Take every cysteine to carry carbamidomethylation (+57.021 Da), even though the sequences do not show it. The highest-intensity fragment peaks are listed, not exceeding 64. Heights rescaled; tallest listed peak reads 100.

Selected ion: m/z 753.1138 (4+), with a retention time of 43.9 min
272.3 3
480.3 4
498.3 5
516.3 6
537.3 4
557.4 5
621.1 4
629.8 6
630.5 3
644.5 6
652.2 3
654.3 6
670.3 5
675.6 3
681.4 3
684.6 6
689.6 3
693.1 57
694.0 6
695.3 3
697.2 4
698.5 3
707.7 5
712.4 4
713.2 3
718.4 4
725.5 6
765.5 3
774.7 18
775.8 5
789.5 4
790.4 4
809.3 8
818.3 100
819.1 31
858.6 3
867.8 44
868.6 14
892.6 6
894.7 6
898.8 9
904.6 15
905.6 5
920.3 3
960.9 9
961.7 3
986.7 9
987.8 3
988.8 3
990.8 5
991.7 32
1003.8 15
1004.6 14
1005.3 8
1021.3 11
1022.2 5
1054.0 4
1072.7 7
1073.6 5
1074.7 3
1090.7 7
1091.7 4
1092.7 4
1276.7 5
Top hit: WLEQSPYVSWVSYPGLASHSHHENAK (prob. 0.90)
Formula: C138H193N37O40
Theoretical neutral mass: 3008.4206 Da
Precursor mass error: +1.8 ppm
Matched intensity: 53%
Protein's organism: Saccharomyces cerevisiae
Neutral mass: 3008.426 Da
Peak assignments: {"y15(2+)": 818.3, "y13(2+)": 693.1, "y16(2+)": 867.8, "y14(2+)": 774.7, "b7": 904.6, "b8": 1003.8, "b8-NH3": 986.7, "y17(2+)": 960.9, "y15-H2O(2+)": 809.3, "b9": 1090.7, "b9-H2O": 1072.7, "b10": 1276.7, "b4": 557.4, "b7 M+1": 905.6, "b9 M+1": 1091.7, "y19(2+)": 1054.0, "b8-NH3 M+1": 987.8, "a2": 272.3}

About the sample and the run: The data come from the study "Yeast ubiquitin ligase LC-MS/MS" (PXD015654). Sample organism: Saccharomyces cerevisiae. Recorded for this sample: material: cells; medium: synthetic complete medium (SILAC light/heavy); time: early logarithmic phase. The digest was prepared with trypsin. Which instrument and fragmentation? LTQ Orbitrap Velos and CID. Fragment masses are of low resolution, good to about 0.5 m/z.